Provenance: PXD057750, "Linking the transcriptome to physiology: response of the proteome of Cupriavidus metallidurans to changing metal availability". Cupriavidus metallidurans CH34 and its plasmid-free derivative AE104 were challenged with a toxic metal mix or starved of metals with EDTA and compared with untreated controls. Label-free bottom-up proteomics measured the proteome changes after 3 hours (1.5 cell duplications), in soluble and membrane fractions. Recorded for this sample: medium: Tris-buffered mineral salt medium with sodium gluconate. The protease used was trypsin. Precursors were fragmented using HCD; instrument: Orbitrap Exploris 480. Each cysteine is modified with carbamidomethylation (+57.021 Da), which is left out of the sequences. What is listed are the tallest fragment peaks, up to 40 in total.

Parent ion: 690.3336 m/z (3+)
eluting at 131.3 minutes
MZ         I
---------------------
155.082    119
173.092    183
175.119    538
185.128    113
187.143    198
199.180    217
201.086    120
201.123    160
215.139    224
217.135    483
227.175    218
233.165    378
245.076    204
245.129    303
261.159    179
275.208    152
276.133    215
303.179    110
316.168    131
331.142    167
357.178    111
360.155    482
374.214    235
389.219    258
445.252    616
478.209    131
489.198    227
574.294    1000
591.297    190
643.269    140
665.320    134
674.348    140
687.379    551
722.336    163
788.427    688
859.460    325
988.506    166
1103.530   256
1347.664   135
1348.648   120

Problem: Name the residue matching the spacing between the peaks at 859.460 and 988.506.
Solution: Between the peaks lies a gap of 129.046, matching glutamate (E), for which the residue mass is 129.043.

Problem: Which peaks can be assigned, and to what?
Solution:
* 155.08 = int AT-H2O
* 173.09 = int AT
* 175.12 = y1
* 187.14 = int TL-CO
* 201.09 = int EA
* 215.14 = int TL
* 217.14 = int PF-CO
* 233.17 = a2
* 245.08 = int DE
* 245.13 = int PF
* 261.16 = b2
* 276.13 = int FQ
* 303.18 = y2
* 331.14 = int QMA
* 360.16 = int PFD
* 374.21 = y3
* 389.22 = b3
* 445.25 = y4
* 478.21 = int FQMA
* 489.20 = int PFDE
* 574.29 = y5
* 591.30 = b5
* 665.32 = y12-H2O++
* 687.38 = y6
* 722.34 = b6
* 788.43 = y7
* 859.46 = y8
* 988.51 = y9
* 1103.53 = y10
* 1347.66 = y12

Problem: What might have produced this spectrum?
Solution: IFQMAMPFDEATLEAAQR, 99%

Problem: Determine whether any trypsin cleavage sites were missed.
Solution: Zero.

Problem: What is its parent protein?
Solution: Branched-chain-amino-acid aminotransferase (ilvE, Q1LR47), residues 68 to 85.

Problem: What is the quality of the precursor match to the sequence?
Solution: By calculation the m/z is 690.3325, which means an error of +1.5 ppm.

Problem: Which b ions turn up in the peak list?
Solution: b2, b3, b5 and b6.